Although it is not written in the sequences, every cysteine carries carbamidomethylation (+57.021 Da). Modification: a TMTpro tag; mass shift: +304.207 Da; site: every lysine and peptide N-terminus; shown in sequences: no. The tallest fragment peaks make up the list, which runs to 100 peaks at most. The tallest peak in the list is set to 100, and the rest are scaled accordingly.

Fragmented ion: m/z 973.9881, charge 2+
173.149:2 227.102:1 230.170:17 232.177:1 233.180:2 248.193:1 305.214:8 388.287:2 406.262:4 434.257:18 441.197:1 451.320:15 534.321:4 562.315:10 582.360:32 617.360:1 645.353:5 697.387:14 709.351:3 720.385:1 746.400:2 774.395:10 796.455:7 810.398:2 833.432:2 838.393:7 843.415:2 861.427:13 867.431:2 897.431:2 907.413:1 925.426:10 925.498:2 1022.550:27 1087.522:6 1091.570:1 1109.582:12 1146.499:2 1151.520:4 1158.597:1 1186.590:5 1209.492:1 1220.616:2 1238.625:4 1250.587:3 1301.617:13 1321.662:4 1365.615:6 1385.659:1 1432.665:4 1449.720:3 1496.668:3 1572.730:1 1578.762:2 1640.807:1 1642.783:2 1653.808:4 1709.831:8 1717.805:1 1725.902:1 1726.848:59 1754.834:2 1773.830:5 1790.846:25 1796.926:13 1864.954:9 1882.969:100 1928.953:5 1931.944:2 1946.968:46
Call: EQM[Oxidation]ESPEVDMK
Reliability: 99%
Runners-up: nothing close
Chemical formula: C69[13C]14H137N15[15N]4O29S2
Theoretical neutral mass: 1945.9622 Da
Matched intensity: 52%
Bond coverage: 10 of 10
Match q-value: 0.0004
From protein: Titin (TTN, A0A9F5I8Y1)
Residues: 25761-25771
Stretches of unproven order: none
Peak labels: y1 at 451.320; y2 at 582.360; y3 at 697.387; y4 at 796.455; y5 at 925.498; y6 at 1022.550; y7 at 1109.582; y8 at 1238.625; y9 at 1385.659; b1 at 434.257; b2 at 562.315; b3 at 709.351; b4 at 838.393; b5 at 925.426; b7 at 1151.520; b8 at 1250.587; b9 at 1365.615; b10 at 1496.668; y7-H2O at 1091.570; y8-H2O at 1220.616; y9-CH4SO at 1321.662; y10-CH4SO at 1449.720; b3-CH4SO at 645.353; b4-CH4SO at 774.395; b5-CH4SO at 861.427; b5-H2O at 907.413; b7-CH4SO at 1087.522; b8-CH4SO at 1186.590; b9-CH4SO at 1301.617; b10-CH4SO at 1432.665; a1 at 406.262; a2 at 534.321; a4 at 810.398; a5 at 897.431; p at 1946.968; internal-PEVD at 441.197; tag ion at 305.214

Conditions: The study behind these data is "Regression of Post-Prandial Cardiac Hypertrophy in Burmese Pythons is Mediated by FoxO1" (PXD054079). The sample was sourced from Python bivittatus. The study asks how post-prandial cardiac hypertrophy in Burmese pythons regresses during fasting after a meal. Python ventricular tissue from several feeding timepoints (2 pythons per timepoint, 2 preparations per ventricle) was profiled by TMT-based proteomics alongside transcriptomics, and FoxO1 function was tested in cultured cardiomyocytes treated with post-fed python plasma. Recorded for this sample: material: heart ventricle tissue; mixed: pooled feeding timepoints (TMT multiplex). The digesting enzyme was trypsin. Note that the instrument was Q Exactive HF-X. Note that fragments of known charge are reported as if singly charged.